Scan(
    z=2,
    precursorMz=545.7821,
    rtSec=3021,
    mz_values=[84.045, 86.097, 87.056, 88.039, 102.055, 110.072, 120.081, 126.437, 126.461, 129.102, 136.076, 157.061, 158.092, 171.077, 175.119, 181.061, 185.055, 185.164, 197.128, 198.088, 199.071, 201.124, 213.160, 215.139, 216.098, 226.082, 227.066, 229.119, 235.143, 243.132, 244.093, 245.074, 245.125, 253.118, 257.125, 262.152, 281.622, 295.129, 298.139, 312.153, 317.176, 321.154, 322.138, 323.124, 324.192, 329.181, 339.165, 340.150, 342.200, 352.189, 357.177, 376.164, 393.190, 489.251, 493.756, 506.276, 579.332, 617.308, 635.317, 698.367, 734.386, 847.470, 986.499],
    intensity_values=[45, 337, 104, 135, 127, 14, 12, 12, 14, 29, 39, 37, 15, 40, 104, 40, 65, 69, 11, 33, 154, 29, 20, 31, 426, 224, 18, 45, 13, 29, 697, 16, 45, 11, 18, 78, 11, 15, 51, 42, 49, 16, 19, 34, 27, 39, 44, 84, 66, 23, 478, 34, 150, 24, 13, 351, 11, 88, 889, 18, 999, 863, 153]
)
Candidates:
1. NELVELMSR - very strong, 99%
Chemical formula: C45H79N13O16S | Explained intensity: 85% | Backbone bonds with an ion: 7 of 8 | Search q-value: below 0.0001 | Protein: Uncharacterized protein (SMACR_01553, A0A8S9A366) | Residues: 76-84 | Neutral mass: 1089.550 Da
Peak assignments:
* 734.39 = y6
* 635.32 = y5
* 847.47 = y7
* 244.09 = b2
* 357.18 = b3
* 216.10 = a2
* 506.28 = y4
* 86.10 = imm L/I
* 226.08 = b2-H2O
* 393.19 = y3
* 102.06 = imm E
* 87.06 = a1
* 175.12 = y1
* 617.31 = y5-H2O
* 340.15 = b3-NH3
* 262.15 = y2
* 185.16 = int(LV-CO)
* 342.20 = int(ELV)
* 245.13 = y2-NH3
* 229.12 = int(VE)
* 84.05 = imm E-H2O
* 339.17 = b3-H2O
* 329.18 = a3
* 376.16 = y3-NH3
* 215.14 = int(EL-CO)
* 243.13 = int(EL)
* 201.12 = int(VE-CO)
* 324.19 = int(ELV-H2O)
* 489.25 = y4-NH3
* 213.16 = int(LV)
* 227.07 = b2-NH3
* 698.37 = b6
* 158.09 = y1-NH3

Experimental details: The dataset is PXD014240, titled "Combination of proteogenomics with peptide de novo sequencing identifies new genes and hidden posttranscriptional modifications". The sample is from Sordaria macrospora. Experimental condition: strain: R19027 (wild type); genotype: wild type; genome: PRJNA391581; material: mycelium; time: 7 days; medium: BMM liquid medium; method: trypsin digestion, pH 8. The digesting enzyme was trypsin.